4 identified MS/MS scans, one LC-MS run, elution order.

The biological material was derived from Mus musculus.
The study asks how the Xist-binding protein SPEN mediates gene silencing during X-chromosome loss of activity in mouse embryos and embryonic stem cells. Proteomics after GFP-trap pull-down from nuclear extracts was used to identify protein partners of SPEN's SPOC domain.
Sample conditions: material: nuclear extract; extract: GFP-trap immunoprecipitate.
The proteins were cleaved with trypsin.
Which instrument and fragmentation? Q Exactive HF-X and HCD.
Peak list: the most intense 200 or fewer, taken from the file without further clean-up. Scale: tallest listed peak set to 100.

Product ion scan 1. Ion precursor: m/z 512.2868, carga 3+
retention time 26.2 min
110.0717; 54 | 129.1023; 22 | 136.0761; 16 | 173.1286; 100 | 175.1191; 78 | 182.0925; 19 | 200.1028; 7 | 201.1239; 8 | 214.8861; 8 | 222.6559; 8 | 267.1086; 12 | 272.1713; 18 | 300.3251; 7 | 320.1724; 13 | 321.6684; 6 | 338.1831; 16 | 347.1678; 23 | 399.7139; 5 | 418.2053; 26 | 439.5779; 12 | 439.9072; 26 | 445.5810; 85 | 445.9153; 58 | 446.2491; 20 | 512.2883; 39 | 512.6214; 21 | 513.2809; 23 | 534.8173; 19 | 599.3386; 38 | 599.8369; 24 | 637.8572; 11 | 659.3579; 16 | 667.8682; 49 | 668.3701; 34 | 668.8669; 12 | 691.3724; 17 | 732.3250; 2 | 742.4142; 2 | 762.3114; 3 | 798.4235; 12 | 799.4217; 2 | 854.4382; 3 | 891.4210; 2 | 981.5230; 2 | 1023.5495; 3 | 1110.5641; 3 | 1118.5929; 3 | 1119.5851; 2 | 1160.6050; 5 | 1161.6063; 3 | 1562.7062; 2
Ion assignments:
175.1191 → y1
222.6559 → y3++
534.8173 → y8++
599.3386 → y9++
667.8682 → y10++
445.5810 → y10+++
201.1239 → b2
338.1831 → b3
320.1724 → b3-H2O
659.3579 → b6-H2O
173.1286 → a2
512.2883 → parent+++
267.1086 → int. HE
110.0717 → imm H
445.9153 → y10+++ isotope
446.2491 → y10+++ 2nd isotope
512.6214 → parent+++ isotope
599.8369 → y9++ isotope
668.3701 → y10++ isotope
668.8669 → y10++ 2nd isotope
Hits:
1. SIHEIPREELRR, fairly confident, 90%
Chemical formula: C65H111N23O20 | Calculated monoisotopic mass: 1533.8376 Da | Protein: Nuclear receptor corepressor 2 (Ncor2, Q9WU42) | Position in protein: 1394-1405

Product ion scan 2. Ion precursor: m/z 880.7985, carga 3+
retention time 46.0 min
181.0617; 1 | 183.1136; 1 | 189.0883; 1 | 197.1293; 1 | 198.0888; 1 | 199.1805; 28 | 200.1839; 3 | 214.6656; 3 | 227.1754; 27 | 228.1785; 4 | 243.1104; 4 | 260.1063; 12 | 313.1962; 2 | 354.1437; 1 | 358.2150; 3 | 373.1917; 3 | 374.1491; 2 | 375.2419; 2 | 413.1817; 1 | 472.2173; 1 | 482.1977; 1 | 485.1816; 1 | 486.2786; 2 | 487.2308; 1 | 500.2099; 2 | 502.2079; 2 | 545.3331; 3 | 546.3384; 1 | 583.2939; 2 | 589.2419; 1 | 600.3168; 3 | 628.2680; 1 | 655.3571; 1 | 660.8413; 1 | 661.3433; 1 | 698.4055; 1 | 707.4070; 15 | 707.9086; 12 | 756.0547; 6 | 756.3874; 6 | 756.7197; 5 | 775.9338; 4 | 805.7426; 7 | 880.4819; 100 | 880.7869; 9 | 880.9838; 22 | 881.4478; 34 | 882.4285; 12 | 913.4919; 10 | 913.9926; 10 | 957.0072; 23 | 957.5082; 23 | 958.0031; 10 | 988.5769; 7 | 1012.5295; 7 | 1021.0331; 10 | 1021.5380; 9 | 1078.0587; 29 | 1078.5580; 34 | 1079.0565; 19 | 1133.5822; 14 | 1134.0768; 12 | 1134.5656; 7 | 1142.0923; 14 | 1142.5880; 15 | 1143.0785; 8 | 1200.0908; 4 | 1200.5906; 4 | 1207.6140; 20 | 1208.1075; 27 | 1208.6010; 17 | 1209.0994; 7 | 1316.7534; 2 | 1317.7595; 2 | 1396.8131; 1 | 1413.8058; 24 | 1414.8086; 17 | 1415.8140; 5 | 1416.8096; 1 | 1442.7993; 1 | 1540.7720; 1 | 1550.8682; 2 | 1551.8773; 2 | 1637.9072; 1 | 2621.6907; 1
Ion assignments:
545.3331 → y5
988.5769 → y9
1316.7534 → y13
1413.8058 → y14
707.4070 → y14++
1550.8682 → y15
775.9338 → y15++
1637.9072 → y16
913.4919 → y18++
957.0072 → y19++
1021.0331 → y20++
1078.0587 → y21++
1142.0923 → y22++
1207.6140 → y23++
227.1754 → b2
358.2150 → b3
486.2786 → b4
600.3168 → b5
698.4055 → y14-H2O++
1012.5295 → y20-NH3++
1133.5822 → y22-NH3++
583.2939 → b5-NH3
199.1805 → a2
189.0883 → int. ST
243.1104 → int. QN
260.1063 → int. MQ
373.1917 → int. LMQ
374.1491 → int. MQN
487.2308 → int. LMQN
502.2079 → int. MQNQ
200.1839 → a2 isotope
228.1785 → b2 isotope
546.3384 → y5 isotope
707.9086 → y14++ isotope
913.9926 → y18++ isotope
957.5082 → y19++ isotope
958.0031 → y19++ 2nd isotope
1021.5380 → y20++ isotope
1078.5580 → y21++ isotope
1079.0565 → y21++ 2nd isotope
1134.0768 → y22-NH3++ isotope
1142.5880 → y22++ isotope
1208.1075 → y23++ isotope
1208.6010 → y23++ 2nd isotope
1209.0994 → y23++ 3rd isotope
1317.7595 → y13 isotope
1414.8086 → y14 isotope
1415.8140 → y14 2nd isotope
1416.8096 → y14 3rd isotope
1551.8773 → y15 isotope
Hits:
1. LLMQNQSSTSHPGASISLSRPSLTK, confident, 99%
Chemical formula: C111H190N34O38S | Calculated monoisotopic mass: 2639.3701 Da | Protein: SOSS complex subunit C (Inip, Q3TXT3) | Position in protein: 29-53

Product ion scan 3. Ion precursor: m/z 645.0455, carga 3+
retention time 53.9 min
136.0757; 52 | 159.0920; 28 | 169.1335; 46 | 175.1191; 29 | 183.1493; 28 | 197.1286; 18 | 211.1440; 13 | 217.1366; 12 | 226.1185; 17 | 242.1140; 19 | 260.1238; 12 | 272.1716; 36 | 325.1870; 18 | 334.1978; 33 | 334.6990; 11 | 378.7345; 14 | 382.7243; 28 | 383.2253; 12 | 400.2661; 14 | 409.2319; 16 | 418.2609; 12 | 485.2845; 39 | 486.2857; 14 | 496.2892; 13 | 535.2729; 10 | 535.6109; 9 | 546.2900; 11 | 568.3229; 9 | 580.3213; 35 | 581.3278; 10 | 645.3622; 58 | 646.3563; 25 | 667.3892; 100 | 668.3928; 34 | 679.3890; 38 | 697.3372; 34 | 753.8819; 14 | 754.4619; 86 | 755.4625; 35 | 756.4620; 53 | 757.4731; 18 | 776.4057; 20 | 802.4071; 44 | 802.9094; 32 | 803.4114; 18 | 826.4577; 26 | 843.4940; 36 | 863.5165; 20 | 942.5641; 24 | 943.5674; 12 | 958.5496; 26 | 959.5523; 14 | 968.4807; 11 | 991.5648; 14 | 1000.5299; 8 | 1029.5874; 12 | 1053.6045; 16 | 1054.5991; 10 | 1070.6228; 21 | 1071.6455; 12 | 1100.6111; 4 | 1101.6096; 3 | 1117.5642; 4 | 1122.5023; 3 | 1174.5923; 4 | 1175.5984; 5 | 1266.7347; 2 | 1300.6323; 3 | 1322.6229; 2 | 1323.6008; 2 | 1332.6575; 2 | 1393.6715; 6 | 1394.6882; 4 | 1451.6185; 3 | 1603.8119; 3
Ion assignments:
756.4620 → y7
378.7345 → y7++
843.4940 → y8
942.5641 → y9
1070.6228 → y10
1266.7347 → y12
667.3892 → b6
334.1978 → b6++
382.7243 → b7++
863.5165 → b8
991.5648 → b9
496.2892 → b9++
1053.6045 → y10-NH3
325.1870 → int. VPQ
334.6990 → b6++ isotope
383.2253 → b7++ isotope
668.3928 → b6 isotope
943.5674 → y9 isotope
1054.5991 → y10-NH3 isotope
Hits:
1. VSRVPQPVQVSPSLLQAK, fairly confident, 90%
Chemical formula: C86H149N25O25 | Calculated monoisotopic mass: 1932.1156 Da | Protein: Ankyrin repeat domain 12 (Ankrd12, G5E893) | Position in protein: 1768-1785

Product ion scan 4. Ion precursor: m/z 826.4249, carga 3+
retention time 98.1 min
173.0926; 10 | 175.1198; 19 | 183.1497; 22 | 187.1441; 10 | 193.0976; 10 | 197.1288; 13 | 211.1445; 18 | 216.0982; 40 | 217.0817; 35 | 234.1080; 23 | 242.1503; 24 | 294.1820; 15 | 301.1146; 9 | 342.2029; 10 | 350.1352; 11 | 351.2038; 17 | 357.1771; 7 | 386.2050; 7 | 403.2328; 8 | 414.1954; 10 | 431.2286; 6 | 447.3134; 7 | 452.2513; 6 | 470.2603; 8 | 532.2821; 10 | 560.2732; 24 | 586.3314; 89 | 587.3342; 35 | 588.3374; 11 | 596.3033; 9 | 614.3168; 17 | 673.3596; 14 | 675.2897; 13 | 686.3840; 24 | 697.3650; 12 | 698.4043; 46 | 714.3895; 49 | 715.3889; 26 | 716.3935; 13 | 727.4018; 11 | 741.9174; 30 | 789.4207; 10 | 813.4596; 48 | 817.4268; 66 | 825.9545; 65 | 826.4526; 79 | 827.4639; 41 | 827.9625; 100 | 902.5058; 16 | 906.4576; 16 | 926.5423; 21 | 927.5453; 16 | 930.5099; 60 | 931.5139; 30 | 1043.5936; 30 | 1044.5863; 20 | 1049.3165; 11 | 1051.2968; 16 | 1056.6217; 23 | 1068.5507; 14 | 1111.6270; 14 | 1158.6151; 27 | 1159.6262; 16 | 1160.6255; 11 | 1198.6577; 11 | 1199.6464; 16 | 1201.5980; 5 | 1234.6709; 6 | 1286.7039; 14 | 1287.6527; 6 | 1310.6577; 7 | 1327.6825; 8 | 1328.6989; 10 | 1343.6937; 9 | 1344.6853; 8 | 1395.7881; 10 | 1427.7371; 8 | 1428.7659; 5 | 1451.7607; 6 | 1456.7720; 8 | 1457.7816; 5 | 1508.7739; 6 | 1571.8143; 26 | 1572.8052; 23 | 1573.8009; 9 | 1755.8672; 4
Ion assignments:
234.1080 → y2
906.4576 → y8
686.3840 → b6
817.4268 → b7
930.5099 → b8
1043.5936 → b9
1158.6151 → b10
1343.6937 → b12
1456.7720 → b13
1571.8143 → b14
216.0982 → y2-H2O
217.0817 → y2-NH3
301.1146 → int. DQG
342.2029 → int. LLD
350.1352 → int. GYE
357.1771 → int. LDQ
414.1954 → int. LDQG
431.2286 → int. PLGY
470.2603 → int. LLDQ
560.2732 → int. PLGYE
673.3596 → int. PLGYEI
931.5139 → b8 isotope
1159.6262 → b10 isotope
1160.6255 → b10 2nd isotope
1457.7816 → b13 isotope
1572.8052 → b14 isotope
1573.8009 → b14 2nd isotope
Hits:
1. LRESSLMLLDQGLDPLGYEIQS, fairly confident, 90%
Chemical formula: C108H177N27O37S | Calculated monoisotopic mass: 2476.2519 Da | Protein: Nuclear pore complex protein Nup107 (Nup107, Q8BH74) | Position in protein: 905-926